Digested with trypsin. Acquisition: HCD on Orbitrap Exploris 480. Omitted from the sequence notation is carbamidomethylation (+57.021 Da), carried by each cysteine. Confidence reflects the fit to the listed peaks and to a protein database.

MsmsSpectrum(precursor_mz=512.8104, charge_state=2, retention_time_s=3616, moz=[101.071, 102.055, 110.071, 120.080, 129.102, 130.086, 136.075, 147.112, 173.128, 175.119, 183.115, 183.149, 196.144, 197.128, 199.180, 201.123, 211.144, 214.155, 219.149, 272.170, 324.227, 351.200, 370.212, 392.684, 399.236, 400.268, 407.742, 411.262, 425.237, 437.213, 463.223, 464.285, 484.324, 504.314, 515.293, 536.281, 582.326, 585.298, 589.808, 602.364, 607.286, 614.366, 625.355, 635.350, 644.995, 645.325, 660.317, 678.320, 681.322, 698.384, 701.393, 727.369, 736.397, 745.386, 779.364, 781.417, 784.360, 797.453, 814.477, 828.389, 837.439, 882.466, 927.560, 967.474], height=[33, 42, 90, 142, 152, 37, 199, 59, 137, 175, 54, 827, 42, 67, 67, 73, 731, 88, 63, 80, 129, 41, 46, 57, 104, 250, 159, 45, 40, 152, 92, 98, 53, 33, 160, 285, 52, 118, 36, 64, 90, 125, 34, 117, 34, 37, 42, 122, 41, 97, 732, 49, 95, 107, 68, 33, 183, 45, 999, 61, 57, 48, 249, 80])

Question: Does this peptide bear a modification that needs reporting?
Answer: No modification to report.

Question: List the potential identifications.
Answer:
- PLLSVDKPR (prob. 99%)

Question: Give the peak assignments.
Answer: 175.119 = y1; 272.170 = y2; 400.268 = y3; 515.293 = y4; 614.366 = y5; 701.393 = y6; 351.200 = y6 2+; 814.477 = y7; 407.742 = y7 2+; 927.560 = y8; 464.285 = y8 2+; 211.144 = b2; 324.227 = b3; 411.262 = b4; 625.355 = b6; 797.453 = y7-NH3; 183.149 = a2; 173.128 = int LS-CO; 201.123 = int LS

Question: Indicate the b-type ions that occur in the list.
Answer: b2, b3, b4 and b6.

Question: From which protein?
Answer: Uncharacterized protein (DWX27_04630, A0A412PDD9, Bacteroides intestinalis), residues 223 to 231.

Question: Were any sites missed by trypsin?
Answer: None were missed.